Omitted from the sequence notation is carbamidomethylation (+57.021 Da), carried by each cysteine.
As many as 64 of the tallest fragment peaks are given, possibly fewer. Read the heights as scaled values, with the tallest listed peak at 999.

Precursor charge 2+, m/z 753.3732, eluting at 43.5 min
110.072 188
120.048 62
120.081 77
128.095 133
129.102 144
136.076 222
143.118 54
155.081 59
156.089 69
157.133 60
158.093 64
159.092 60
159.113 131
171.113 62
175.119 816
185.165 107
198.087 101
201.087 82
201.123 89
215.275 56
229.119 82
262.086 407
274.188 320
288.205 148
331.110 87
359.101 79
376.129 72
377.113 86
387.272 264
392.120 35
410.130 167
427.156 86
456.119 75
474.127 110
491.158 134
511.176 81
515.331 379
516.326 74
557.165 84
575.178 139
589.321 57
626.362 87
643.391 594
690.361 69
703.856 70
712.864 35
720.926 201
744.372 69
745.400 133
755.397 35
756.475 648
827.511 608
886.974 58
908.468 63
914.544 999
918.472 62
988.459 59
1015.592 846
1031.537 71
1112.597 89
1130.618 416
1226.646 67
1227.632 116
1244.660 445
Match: GGM[+15.9949]NDTSALQQLVR (99%)
Modified residues: oxidation on M3
Elemental formula: C60H104N20O23S
Share of listed intensity explained: 70%
Bonds covered: 11 of 13
Source protein: Ribonuclease J (rnj, Q0RDU7)
Taxon: Frankia alni
Precursor neutral mass: 1504.732 Da
Stretches of unproven order: G1-M3
Identified fragments: y1-NH3 (158.09) | y1 (175.12) | b3-CH4SO (198.09) | b3 (262.09) | y2 (274.19) | b4-NH3 (359.10) | b4 (376.13) | internal M[+15.9949]ND (377.11) | y3 (387.27) | b5-CH4SO (427.16) | b5-NH3 (474.13) | b5 (491.16) | y4 (515.33) | b6-NH3 (575.18) | y5-NH3 (626.36) | y5 (643.39) | precursor-H2O²⁺ (744.37) | y6 (756.48) | y7 (827.51) | y8 (914.54) | y9 (1015.59) | y10 (1130.62) | y11-H2O (1226.65) | y11-NH3 (1227.63) | y11 (1244.66)

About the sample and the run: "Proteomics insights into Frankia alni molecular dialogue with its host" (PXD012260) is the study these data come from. organism=Frankia alni ACN14a. The digestion used trypsin. Recorded on Q Exactive.